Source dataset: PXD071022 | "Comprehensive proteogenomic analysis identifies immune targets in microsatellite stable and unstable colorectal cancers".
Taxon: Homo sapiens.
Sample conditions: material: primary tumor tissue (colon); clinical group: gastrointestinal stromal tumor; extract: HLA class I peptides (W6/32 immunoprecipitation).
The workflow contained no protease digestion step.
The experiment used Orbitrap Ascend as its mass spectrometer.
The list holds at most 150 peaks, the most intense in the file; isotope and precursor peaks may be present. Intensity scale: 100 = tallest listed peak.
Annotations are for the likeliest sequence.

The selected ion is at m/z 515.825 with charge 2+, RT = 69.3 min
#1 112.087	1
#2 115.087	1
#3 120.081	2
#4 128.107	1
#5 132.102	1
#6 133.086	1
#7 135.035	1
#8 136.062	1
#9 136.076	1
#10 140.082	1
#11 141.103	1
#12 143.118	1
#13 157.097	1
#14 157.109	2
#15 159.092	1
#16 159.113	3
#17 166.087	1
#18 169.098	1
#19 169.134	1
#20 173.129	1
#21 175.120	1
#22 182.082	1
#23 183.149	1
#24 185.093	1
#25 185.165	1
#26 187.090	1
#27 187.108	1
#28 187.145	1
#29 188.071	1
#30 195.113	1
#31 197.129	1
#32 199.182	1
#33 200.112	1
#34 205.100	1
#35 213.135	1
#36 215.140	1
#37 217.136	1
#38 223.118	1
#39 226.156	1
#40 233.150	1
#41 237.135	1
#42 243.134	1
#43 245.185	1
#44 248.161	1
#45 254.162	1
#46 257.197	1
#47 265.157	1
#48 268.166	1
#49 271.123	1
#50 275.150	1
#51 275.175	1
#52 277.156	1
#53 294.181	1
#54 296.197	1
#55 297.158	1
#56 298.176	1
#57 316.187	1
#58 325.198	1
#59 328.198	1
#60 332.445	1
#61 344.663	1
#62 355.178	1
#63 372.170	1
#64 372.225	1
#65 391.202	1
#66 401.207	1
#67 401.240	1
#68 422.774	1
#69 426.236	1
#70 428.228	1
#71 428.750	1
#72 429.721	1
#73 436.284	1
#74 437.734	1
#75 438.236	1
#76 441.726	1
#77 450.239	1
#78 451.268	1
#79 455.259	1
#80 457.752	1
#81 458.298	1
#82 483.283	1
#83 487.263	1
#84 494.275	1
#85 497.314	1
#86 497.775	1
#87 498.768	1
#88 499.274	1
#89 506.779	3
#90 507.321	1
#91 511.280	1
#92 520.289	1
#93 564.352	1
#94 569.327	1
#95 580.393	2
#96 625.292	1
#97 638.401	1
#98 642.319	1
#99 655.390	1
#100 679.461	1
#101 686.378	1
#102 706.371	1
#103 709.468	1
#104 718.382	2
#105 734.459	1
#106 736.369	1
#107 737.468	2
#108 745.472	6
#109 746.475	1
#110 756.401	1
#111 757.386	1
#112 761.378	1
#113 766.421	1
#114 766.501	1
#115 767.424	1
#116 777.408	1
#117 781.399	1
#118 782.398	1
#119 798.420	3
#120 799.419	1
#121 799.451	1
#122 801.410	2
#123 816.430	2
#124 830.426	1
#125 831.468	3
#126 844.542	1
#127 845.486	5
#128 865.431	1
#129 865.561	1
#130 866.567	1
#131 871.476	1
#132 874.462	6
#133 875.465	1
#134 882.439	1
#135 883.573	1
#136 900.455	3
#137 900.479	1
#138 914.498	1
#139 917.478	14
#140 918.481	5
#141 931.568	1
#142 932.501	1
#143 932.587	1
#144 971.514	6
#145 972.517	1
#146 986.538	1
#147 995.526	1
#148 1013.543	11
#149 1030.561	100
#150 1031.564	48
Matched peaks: 112.09 -> imm R-NH3, 120.08 -> imm F, 159.11 -> a2, 166.09 -> y1, 169.10 -> b2-H2O, 187.11 -> b2, 268.17 -> b3-H2O, 277.16 -> y2-NH3, 294.18 -> y2, 422.77 -> y7^2+, 638.40 -> b6, 709.47 -> a7, 737.47 -> b7, 745.47 -> y6, 746.48 -> y6 M+1, 844.54 -> y7, 865.56 -> b8, 866.57 -> b8 M+1, 931.57 -> y8
Putative IDs:
1) VSVPRVVKF | 0.90
PTMs: none | Formula: C49H83N13O11 | Calculated monoisotopic mass: 1029.6335 Da | Share of listed intensity explained: 7% | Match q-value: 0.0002 | Organism: Homo sapiens | Measured neutral mass: 1029.635 Da